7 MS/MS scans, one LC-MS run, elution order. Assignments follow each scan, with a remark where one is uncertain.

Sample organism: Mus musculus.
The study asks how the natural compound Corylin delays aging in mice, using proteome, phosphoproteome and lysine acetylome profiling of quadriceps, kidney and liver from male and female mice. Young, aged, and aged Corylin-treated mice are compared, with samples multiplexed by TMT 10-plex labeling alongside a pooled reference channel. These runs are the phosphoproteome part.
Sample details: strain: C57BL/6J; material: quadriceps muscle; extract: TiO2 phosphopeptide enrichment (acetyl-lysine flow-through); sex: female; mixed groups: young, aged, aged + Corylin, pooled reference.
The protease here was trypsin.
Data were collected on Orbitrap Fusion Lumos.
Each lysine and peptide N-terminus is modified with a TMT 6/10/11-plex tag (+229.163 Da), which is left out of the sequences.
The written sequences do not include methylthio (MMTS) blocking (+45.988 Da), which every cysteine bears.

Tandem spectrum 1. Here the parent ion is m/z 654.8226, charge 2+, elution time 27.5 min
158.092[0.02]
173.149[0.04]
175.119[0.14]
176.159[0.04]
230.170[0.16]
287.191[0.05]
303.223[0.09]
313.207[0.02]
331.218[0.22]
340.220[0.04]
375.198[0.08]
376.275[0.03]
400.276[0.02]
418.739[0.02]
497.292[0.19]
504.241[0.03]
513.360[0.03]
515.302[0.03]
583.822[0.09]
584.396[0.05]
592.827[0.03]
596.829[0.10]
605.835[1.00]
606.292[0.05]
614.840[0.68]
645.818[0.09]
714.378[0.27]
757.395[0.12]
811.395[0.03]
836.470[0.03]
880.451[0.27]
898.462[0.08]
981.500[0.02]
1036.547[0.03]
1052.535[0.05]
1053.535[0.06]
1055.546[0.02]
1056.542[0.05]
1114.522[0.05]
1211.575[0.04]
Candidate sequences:
1) TPS[Phospho]PIEAER [0.95]
Modifications: phosphorylation on S3; Theoretical neutral mass: 1307.6325 Da; Bond coverage: 5 of 8; From protein: Titin (Ttn, A2ASS6); Position in protein: 12869-12877
Matched peaks:
y1-NH3	158.09
y1	175.12
whole tag	230.17
a1	303.22
b1	331.22
y3	375.20
a2	400.28
b3-H3PO4	497.29
y4	504.24
precursor-H3PO4(2+)	605.84
precursor-H2O(2+)	645.82
y6	714.38
b6-H3PO4	836.47
y8-H3PO4	880.45
b8-H3PO4	1036.55

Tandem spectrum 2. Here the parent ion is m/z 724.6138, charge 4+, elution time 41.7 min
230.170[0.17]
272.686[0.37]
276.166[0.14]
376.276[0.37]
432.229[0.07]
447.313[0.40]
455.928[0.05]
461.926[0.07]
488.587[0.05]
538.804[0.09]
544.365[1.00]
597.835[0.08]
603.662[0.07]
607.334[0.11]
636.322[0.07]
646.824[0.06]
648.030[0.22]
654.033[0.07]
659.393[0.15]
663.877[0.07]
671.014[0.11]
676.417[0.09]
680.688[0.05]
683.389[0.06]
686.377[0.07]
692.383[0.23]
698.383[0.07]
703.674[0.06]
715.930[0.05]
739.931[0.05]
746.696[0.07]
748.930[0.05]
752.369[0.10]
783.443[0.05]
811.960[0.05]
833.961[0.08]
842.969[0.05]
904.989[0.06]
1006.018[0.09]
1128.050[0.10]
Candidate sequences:
1) SNS[Phospho]KAEHLGLSGADSDEDPAK [0.50]
2) S[Phospho]NSKAEHLGLSGADSDEDPAK [0.40]
3) anything else [0.10]
From protein: Protein cordon-bleu (Cobl, Q5NBX1); Position in protein: 258-278
Matched peaks (best match):
whole tag	230.17
y3(2+)	272.69
y1	376.28
y2	447.31
y3	544.37
b7-H3PO4(2+)	597.84
b7(2+)	646.82
y4	659.39

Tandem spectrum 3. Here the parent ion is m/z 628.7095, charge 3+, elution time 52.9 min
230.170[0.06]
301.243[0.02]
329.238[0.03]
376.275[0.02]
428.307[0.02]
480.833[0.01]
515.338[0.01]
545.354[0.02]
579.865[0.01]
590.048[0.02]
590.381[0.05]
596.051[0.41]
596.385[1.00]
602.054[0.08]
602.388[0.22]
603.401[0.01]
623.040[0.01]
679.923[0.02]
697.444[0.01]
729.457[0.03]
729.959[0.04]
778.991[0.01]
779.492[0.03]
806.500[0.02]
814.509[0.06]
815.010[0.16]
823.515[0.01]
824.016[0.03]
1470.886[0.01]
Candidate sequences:
1) VVSLS[Phospho]EKNLK [0.99]
Modifications: phosphorylation on S5; Theoretical neutral mass: 1883.1102 Da; Bond coverage: 7 of 9; From protein: Calsequestrin-2 (Casq2, O09161); Position in protein: 34-43
Matched peaks:
whole tag	230.17
a1	301.24
b1	329.24
y1	376.28
b2	428.31
y4(2+)	480.83
b3	515.34
y5(2+)	545.35
y6-H3PO4(2+)	579.87
precursor-H3PO4(3+)	596.05
y3	603.40
precursor-NH3(3+)	623.04
y8-H3PO4(2+)	679.92
b5-H3PO4	697.44
y9-H3PO4(2+)	729.46
y9-H3PO4(2+) isotope	729.96

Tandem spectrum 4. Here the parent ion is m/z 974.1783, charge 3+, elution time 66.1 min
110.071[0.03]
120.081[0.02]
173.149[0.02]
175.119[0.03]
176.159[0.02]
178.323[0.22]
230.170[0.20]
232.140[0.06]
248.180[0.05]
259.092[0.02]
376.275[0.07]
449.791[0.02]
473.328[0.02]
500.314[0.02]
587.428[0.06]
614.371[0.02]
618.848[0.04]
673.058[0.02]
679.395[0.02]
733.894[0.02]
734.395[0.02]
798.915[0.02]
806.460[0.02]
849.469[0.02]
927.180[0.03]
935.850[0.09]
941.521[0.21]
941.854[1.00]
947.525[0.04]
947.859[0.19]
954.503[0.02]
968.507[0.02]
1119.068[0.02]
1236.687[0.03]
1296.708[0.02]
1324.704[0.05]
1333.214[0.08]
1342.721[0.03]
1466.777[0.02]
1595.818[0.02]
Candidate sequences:
1) KLS[Phospho]ETVEETEGNSFKLEGR [0.85]
2) anything else [0.15]
Modifications: phosphorylation on S3; Theoretical neutral mass: 2919.5199 Da; Bond coverage: 6 of 18; From protein: Titin (Ttn, A2ASS6); Position in protein: 9142-9160
Matched peaks:
imm. F	120.08
y1	175.12
whole tag	230.17
y2	232.14
b4-H3PO4(2+)	449.79
b5-H3PO4(2+)	500.31
b1	587.43
b7-H3PO4(2+)	614.37
y9(2+)	618.85
y11(2+)	733.89
y11(2+) isotope	734.40
precursor-H3PO4(3+)	941.52
precursor-NH3(3+)	968.51
y9	1236.69
y11	1466.78
y12	1595.82

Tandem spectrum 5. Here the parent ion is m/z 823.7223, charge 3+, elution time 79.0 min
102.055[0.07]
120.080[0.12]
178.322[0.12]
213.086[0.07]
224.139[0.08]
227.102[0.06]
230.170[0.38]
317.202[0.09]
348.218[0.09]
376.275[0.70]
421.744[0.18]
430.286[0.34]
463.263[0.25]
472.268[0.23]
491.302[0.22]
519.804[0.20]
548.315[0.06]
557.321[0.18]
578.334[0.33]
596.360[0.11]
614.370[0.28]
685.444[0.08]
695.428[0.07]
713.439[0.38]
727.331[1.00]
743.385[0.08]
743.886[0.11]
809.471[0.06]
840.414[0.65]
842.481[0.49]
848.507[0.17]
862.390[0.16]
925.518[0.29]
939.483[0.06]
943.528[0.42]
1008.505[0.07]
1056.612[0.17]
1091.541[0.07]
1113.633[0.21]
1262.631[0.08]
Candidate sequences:
1) SLPSVETLGCTS[Phospho]VICSDK [0.95]
2) SLPSVETLGCT[Phospho]SVICSDK [0.05]
Modifications: phosphorylation on S12; Theoretical neutral mass: 2468.1478 Da; Bond coverage: 15 of 17
Matched peaks (best match):
imm. E	102.06
whole tag	230.17
b1	317.20
y1	376.28
b2	430.29
y2	491.30
y3	578.33
b4-H2O	596.36
b4	614.37
a5	685.44
b5-H2O	695.43
b5	713.44
y4	727.33
y5	840.41
b6	842.48
b7-H2O	925.52
y6	939.48
b7	943.53
y7-H3PO4	1008.51
b8	1056.61
b9	1113.63
b10	1262.63

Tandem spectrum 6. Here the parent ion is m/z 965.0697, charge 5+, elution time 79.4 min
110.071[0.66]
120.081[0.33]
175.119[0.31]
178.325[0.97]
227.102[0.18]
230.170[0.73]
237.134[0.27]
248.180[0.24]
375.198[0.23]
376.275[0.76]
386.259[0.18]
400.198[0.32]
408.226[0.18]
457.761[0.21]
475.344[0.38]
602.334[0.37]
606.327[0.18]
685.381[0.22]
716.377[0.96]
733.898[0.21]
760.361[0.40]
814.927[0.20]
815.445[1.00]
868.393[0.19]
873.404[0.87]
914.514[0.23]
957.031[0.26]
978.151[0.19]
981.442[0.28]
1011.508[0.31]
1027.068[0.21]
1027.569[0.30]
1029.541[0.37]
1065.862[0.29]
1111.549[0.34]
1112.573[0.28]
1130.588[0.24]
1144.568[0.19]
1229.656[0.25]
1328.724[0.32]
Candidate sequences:
1) GVTDNVVDTVVHYVPLPRLS[Phospho]LM[Oxidation]EPESEFRDIDNPSAEAER [0.60]
2) GVTDNVVDTVVHY[Phospho]VPLPRLSLM[Oxidation]EPESEFRDIDNPSAEAER [0.25]
From protein: Perilipin-1 (Plin1, Q8CGN5); Position in protein: 391-430
Matched peaks (best match):
imm. H	110.07
imm. F	120.08
y1	175.12
EP internal	227.10
whole tag	230.17
VH internal	237.13
y3	375.20
b2	386.26
VHY internal	400.20
b4	602.33
b5	716.38
y13(2+)	760.36
b13(2+)	814.93
b6	815.45
y15(2+)	868.39
y8	873.40
b7	914.51
y17(2+)	981.44
b8	1029.54
b9-H2O	1112.57
b9	1130.59
b10	1229.66
b11	1328.72

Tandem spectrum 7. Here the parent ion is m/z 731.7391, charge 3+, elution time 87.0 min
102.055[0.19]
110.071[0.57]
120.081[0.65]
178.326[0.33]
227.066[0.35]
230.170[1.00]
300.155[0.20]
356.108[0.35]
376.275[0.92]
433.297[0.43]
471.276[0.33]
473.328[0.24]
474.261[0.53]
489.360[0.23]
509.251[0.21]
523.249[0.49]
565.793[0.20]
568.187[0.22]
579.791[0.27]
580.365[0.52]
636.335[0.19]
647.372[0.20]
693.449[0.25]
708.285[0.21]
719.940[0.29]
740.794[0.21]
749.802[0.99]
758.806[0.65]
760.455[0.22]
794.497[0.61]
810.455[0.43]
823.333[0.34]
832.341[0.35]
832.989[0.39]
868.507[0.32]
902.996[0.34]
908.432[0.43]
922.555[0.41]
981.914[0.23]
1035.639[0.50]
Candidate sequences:
1) TAS[Phospho]PLEHILQTLFGK [0.85]
2) T[Phospho]ASPLEHILQTLFGK [0.10]
Modifications: phosphorylation on S3; Theoretical neutral mass: 2192.2012 Da; Bond coverage: 9 of 14; From protein: Death-inducer obliterator 1 (Dido1, Q8C9B9); Position in protein: 1305-1319
Matched peaks (best match):
imm. E	102.06
imm. H	110.07
imm. F	120.08
whole tag	230.17
y1	376.28
y2	433.30
b3-H3PO4	471.28
b7-H3PO4(2+)	474.26
b7(2+)	523.25
b8(2+)	579.79
y3	580.37
b9(2+)	636.34
y4	693.45
y5	794.50
b6-H3PO4	810.46
b6	908.43
y6	922.56
y7	1035.64